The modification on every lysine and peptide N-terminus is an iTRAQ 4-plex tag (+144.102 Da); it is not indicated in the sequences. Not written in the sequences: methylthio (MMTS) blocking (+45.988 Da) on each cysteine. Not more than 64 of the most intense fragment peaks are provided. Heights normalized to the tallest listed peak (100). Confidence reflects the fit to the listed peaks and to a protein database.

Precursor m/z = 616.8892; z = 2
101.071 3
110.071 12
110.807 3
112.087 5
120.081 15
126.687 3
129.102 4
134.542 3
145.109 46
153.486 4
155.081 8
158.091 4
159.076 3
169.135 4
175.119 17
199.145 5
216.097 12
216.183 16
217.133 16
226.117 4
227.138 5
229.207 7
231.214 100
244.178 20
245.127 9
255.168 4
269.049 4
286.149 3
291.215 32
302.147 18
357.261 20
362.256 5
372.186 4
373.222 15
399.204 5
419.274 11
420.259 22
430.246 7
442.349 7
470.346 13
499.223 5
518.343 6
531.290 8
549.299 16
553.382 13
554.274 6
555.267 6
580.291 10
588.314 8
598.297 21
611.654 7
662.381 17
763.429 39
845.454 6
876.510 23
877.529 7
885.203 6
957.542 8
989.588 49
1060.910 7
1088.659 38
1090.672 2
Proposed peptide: VLLTLEEK (confidence 65%); alternatively VLLTIEEK (confidence 30%)
Leucine and isoleucine cannot be told apart here.
Observed mass: 1231.764 Da
Explained peaks (top candidate): 291.215 (y1) | 420.259 (y2) | 549.299 (y3) | 662.381 (y4) | 763.429 (y5) | 876.510 (y6) | 989.588 (y7) | 244.178 (b1) | 357.261 (b2) | 470.346 (b3) | 531.290 (y3-18) | 430.246 (y6-17^2) | 553.382 (b4-18) | 216.183 (a1) | 442.349 (a3) | 145.109 (tag ion)

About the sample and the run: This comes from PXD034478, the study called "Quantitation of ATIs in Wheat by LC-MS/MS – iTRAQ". The study's record names Triticum aestivum and Triticum turgidum subsp. durum. Recorded for this sample: material: wholemeal flour (grain); extract: total extractable protein (50% 1-propanol, Tris-HCl, DTT), tryptic peptides; itraq mix: control cultivar (114, 116) and ATI-silenced line (115, 117). The protease here was trypsin. Tandem mass spectra were obtained on Q Exactive HF.